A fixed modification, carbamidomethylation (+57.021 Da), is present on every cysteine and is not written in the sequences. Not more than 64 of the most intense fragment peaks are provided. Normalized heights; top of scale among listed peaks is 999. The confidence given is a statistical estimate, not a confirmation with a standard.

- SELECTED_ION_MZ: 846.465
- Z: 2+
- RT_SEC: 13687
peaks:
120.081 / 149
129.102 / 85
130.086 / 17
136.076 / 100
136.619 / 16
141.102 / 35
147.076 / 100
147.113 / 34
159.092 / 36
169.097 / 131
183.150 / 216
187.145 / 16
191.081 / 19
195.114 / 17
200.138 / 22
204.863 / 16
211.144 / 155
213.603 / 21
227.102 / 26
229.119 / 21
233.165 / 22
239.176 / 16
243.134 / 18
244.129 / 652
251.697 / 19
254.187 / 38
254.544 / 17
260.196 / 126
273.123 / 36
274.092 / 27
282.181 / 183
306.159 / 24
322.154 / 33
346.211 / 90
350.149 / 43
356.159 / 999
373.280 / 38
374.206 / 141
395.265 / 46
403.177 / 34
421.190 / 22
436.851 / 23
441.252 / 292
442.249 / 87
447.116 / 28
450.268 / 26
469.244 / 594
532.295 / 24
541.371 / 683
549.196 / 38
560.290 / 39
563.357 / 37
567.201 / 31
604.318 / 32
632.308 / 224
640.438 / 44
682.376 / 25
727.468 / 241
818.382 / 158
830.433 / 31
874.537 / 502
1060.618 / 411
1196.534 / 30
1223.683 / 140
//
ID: [-17.0265]-QFPLYWFSVPAILK - 0.99
Intensity explained: 78%
From protein: Ribosyldihydronicotinamide dehydrogenase [quinone] (NQO2, P16083)
Protein's organism: Homo sapiens
Precursor neutral mass: 1690.915 Da
Peak identities:
- 120.081: immonium F
- 129.102: y_1-H2O
- 130.086: y_1-NH3
- 136.076: immonium Y
- 141.102: internal PA-CO
- 147.113: y_1
- 159.092: immonium W
- 169.097: internal PA
- 183.150: internal PL-CO
- 211.144: internal PL
- 260.196: y_2
- 282.181: internal PAI
- 322.154: internal YW-CO
- 350.149: internal YW
- 356.159: b_3
- 373.280: y_3
- 374.206: internal PLY
- 395.265: internal PAIL
- 403.177: internal WFS-H2O
- 421.190: internal WFS
- 441.252: a_4
- 469.244: b_4
- 541.371: y_5
- 560.290: internal PLYW
- 632.308: b_5
- 640.438: y_6
- 727.468: y_7
- 818.382: b_6
- 874.537: y_8
- 1060.618: y_9
- 1223.683: y_10

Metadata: The sample material stems from Homo sapiens. Recorded for this sample: material: peripheral blood mononuclear cell nuclear extract; treatment: none (nuclear proteome); extract: nuclear extract, FASP digest; method: label-free, UPS2 spike-in. How were the ions fragmented? By HCD.